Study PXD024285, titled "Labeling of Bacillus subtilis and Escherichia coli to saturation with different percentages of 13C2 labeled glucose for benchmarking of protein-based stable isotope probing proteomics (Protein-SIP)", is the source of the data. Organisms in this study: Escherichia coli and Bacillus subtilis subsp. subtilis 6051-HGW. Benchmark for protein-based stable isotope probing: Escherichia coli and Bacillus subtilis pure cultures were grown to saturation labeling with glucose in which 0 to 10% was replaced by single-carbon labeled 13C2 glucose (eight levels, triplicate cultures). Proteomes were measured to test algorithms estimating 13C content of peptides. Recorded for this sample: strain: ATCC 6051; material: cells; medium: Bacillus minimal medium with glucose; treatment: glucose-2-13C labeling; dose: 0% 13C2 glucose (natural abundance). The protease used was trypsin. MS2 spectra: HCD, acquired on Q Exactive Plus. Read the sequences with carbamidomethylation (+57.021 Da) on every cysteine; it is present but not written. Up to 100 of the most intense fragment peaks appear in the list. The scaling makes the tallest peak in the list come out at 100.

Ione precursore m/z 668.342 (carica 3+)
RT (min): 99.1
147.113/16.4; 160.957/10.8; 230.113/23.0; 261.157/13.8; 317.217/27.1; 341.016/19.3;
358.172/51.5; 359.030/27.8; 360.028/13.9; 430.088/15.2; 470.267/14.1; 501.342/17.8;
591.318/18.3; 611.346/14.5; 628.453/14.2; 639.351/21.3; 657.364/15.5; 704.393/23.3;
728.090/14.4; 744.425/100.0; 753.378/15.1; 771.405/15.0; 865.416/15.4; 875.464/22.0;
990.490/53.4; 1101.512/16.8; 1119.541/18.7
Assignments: y1 = 147.11, b2 = 230.11, y3 = 317.22, b3 = 358.17, y5 = 501.34, b6-H2O = 639.35, b6 = 657.36, y8 = 744.43, b7-H2O = 753.38, b7 = 771.41, y9 = 875.46, y10 = 990.49, y11-H2O = 1101.51, y11 = 1119.54
Peptide: TQQISVNIEDMGADALGIK - 99%
PTMs: none; Molecular formula: C84H143N23O31S; Theoretical neutral mass: 2002.0041 Da; Share of listed intensity explained: 66%; Bonds covered: 11 of 18; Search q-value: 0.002; Source protein: Flagellin (hag, P02968); Residues: 164-182; Species: Bacillus subtilis; Measured neutral mass: 2002.004 Da; Specificity: one end was not made by the enzyme; Order not fixed by the main ion series: T1-Q2, I4-V6, G12-D14, A15-L16, G17-I18